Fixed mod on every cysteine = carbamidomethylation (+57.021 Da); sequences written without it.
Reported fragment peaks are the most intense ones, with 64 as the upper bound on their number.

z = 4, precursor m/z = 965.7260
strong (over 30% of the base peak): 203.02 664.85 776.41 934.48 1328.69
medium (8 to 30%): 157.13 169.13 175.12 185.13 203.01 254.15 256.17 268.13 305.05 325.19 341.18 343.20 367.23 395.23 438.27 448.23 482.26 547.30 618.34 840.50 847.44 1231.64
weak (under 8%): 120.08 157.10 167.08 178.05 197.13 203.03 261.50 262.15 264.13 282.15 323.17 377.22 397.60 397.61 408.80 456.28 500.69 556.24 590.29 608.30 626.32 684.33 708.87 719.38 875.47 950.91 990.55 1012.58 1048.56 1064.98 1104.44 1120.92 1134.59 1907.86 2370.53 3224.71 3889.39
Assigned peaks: 175.12 (y1 +R) | 262.15 (y2 +S) | 448.23 (y3 +W) | 547.30 (y4 +V) | 618.34 (y5 +A) | 719.38 (y6 +T) | 776.41 (y7 +G) | 847.44 (y8 +A) | 934.48 (y9 +S) | 1134.59 (y11 +SL) | 1231.64 (y12 +P) | 1328.69 (y13 +P) | 664.85 (y13++) | 185.13 (b2 +AL) | 256.17 (b3 +A) | 343.20 (b4 +S) | 456.28 (b5 +I) | 325.19 (b4-H2O) | 438.27 (b5-H2O) | 157.13 (a2) | 157.10 (int VG) | 169.13 (int PV-CO) | 197.13 (int PV) | 254.15 (int PVG) | 264.13 (int SPP-H2O) | 282.15 (int SPP) | 341.18 (int PVGS) | 395.23 (int PPSL) | 482.26 (int PSTPV) | 120.08 (immonium F)
Sequences that fit:
1. ALASIYSPDHTNNSFSSNPSTPVGSPPSLSAGTAVWSR - 90%
PTMs: none
Theoretical neutral mass: 3858.8449 Da
Mass error: +7.8 ppm
Share of listed intensity explained: 63%
Backbone bonds with an ion: 16 of 37
Protein: Transcription factor 4 (TCF4, P15884)
Residues: 327-364
Protein's organism: Homo sapiens
Observed mass: 3858.875 Da
Stretches of unproven order: A1-L2, Y6-S25, S28-L29

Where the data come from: The analysed material came from Homo sapiens. Conditions of this sample: strain: U2OS; material: cells; method: Q Exactive HF; fraction: F5. The proteins had been digested by trypsin. MS2 fragmentation method: HCD.